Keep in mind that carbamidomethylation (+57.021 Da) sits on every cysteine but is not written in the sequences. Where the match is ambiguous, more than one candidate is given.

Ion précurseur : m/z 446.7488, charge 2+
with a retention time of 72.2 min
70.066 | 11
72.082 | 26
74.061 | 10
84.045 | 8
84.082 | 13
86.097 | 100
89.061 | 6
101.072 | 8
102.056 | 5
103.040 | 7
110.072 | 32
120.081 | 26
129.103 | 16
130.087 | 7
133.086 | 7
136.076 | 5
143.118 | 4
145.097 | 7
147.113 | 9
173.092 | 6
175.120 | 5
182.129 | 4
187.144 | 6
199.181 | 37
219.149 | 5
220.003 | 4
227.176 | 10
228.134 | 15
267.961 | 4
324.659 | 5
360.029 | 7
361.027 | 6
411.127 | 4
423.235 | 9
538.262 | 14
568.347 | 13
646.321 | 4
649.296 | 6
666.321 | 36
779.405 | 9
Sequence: ILQDFTR (prob. 0.99)
Modifications: none | Monoisotopic mass: 891.4814 Da | Precursor mass error: +1.8 ppm | Explained intensity: 55% | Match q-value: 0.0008 | Protein: U3 small nucleolar RNA-associated protein 8 (UTP8, P53276) | Species: Saccharomyces cerevisiae | Measured neutral mass: 891.483 Da
Peak annotations: 74.061 is immonium T | 84.045 is immonium Q-NH3 | 86.097 is immonium L/I | 101.072 is immonium Q | 120.081 is immonium F | 175.120 is y1 | 199.181 is a2 | 227.176 is b2 | 324.659 is y5-H2O(2+) | 423.235 is y3 | 538.262 is y4 | 649.296 is y5-NH3 | 666.321 is y5 | 779.405 is y6

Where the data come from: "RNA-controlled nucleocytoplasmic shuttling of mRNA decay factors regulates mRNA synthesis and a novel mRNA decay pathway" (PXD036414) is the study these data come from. The sample analysed here came from Saccharomyces cerevisiae. Recorded for this sample: treatment: anti-FLAG pull-down (bait Xrn1-FLAG); extract: SDS-PAGE in-gel tryptic digest. The digest was prepared with trypsin. Tandem mass spectra were obtained on Q Exactive by means of HCD fragmentation.